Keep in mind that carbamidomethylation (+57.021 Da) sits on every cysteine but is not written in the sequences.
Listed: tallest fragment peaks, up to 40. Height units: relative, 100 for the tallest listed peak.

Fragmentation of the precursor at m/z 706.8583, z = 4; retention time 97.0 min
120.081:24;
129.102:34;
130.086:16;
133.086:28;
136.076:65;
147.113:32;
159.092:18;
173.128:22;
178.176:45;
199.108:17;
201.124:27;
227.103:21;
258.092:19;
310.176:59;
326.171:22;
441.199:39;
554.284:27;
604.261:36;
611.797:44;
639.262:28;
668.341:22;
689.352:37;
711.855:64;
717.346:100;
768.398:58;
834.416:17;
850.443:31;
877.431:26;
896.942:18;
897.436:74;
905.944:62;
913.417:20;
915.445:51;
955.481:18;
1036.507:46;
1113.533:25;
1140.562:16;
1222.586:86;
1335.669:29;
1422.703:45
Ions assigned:
147.113,y1
310.176,y2
850.443,y7
1036.507,y9
1222.586,y10
611.797,y10 2+
1335.669,y11
668.341,y11 2+
1422.703,y12
711.855,y12 2+
768.398,y13 2+
877.431,y15 2+
905.944,y16 2+
955.481,y17 2+
604.261,b5
717.346,b6
915.445,b8
129.102,y1-H2O
130.086,y1-NH3
896.942,y16-H2O 2+
897.436,b8-H2O
1140.562,b11-H2O
689.352,a6
173.128,int(TV-CO)
199.108,int(PT)
201.124,int(TV)
227.103,int(PE)
326.171,int(PEV)
441.199,int(PEVD)
554.284,int(PEVDL)
136.076,imm(Y)
159.092,imm(W)
Candidates:
1. YPEVDLPTVGSMLSIWADRPSAEYK	0.98
Mods: none; Precursor mass error: +8.9 ppm; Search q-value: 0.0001; Precursor neutral mass: 2823.404 Da

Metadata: Proteolysis was carried out with trypsin. The measurements used Orbitrap Fusion Lumos as the mass spectrometer and HCD for fragmentation.